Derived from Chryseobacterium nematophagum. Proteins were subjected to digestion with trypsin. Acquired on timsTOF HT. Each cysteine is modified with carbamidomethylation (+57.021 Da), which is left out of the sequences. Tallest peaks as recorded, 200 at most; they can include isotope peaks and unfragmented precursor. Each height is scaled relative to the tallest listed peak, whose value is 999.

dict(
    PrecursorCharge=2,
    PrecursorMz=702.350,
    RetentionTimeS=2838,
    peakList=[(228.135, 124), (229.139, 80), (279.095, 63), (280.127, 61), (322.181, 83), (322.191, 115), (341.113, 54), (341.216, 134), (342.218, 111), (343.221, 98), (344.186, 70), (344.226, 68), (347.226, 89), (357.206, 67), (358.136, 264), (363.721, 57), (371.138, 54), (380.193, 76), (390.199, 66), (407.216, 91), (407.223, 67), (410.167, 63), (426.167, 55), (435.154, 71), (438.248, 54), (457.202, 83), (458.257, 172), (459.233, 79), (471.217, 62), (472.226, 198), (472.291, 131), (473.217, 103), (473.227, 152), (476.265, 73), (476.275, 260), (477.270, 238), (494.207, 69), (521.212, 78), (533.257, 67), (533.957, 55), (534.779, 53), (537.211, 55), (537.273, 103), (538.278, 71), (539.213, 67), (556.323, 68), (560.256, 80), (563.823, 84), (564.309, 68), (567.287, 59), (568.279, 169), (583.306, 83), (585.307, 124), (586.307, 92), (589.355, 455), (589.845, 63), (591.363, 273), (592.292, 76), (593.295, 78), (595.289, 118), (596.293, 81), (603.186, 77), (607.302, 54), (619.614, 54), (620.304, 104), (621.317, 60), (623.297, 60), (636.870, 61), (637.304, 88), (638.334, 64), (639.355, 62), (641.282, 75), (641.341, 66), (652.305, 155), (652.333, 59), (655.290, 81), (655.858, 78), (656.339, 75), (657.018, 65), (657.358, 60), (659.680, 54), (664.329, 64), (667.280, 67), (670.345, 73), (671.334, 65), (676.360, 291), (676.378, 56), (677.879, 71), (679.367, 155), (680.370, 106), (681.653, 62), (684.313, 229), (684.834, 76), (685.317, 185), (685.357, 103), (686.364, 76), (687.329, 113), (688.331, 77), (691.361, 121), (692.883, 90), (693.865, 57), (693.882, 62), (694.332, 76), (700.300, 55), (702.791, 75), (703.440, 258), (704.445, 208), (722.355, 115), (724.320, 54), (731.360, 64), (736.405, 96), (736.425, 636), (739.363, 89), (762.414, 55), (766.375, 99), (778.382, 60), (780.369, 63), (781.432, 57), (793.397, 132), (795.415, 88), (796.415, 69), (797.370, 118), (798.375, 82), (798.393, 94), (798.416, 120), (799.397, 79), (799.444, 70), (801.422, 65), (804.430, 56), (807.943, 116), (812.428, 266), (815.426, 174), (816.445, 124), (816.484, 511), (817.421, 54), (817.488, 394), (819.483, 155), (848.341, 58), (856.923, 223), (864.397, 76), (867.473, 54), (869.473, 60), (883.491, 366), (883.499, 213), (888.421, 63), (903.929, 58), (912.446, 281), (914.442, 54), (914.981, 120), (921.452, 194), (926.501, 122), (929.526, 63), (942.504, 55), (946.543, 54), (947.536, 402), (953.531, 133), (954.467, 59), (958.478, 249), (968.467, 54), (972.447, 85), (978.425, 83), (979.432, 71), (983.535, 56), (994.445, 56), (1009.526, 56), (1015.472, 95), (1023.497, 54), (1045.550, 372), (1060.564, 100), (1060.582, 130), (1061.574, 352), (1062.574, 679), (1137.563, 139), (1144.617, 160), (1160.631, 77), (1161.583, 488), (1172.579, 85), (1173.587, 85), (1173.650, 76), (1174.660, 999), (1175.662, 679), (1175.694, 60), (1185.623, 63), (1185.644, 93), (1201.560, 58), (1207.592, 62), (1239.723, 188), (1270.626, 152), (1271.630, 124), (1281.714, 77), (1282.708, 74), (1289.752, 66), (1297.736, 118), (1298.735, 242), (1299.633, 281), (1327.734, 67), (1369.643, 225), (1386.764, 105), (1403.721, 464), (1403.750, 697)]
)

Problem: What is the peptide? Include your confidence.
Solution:
#1 NQDYFFLETVK, very high, 99%

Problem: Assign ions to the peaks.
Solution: y6 736.425, y9 1161.583, y5 589.355, y7 883.491, b3 358.136, y4 476.275, y4-H2O 458.257, y3 347.226

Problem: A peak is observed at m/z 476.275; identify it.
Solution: m/z 476.275, ion y4, the last 4 residues (ETVK), charge 1+.

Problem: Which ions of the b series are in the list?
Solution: b3.

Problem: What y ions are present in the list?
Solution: y3, y4, y5, y6, y7 and y9.

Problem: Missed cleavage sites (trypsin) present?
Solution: Count: 0.